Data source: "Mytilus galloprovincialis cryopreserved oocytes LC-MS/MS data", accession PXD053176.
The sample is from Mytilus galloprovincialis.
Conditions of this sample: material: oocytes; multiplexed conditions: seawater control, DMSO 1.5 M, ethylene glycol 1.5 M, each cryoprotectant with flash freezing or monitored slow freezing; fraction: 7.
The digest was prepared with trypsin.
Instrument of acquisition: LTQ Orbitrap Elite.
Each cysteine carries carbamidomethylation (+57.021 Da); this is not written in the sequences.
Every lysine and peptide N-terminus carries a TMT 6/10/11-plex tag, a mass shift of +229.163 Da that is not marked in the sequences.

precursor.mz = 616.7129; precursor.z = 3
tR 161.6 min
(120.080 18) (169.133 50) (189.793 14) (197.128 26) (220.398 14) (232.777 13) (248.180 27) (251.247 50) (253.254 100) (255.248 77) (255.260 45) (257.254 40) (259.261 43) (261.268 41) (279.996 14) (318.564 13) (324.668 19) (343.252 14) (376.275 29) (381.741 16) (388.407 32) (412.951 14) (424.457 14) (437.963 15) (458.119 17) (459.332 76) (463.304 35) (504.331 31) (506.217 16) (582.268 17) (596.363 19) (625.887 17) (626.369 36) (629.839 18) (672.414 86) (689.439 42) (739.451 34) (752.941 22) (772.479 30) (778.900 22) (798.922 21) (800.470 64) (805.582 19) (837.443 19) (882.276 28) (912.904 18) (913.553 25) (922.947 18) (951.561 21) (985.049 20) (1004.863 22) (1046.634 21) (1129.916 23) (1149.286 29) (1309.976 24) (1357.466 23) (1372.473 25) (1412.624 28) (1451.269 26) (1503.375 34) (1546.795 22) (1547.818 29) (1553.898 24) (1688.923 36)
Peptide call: LLTDQIPVLYSK [99%]
Molecular formula: C81[13C]8H148N16[15N]2O23 | Error: -0.3 ppm | Share of listed intensity explained: 19% | Bond coverage: 8 of 11 | Order taken from the database: L2-D4, P7-V8
Explained peaks: b1 (343.252) | y1 (376.275) | y2 (463.304) | y3 (626.369) | b4 (672.414) | y4 (739.451) | a5 (772.479) | b5 (800.470) | b6 (913.553)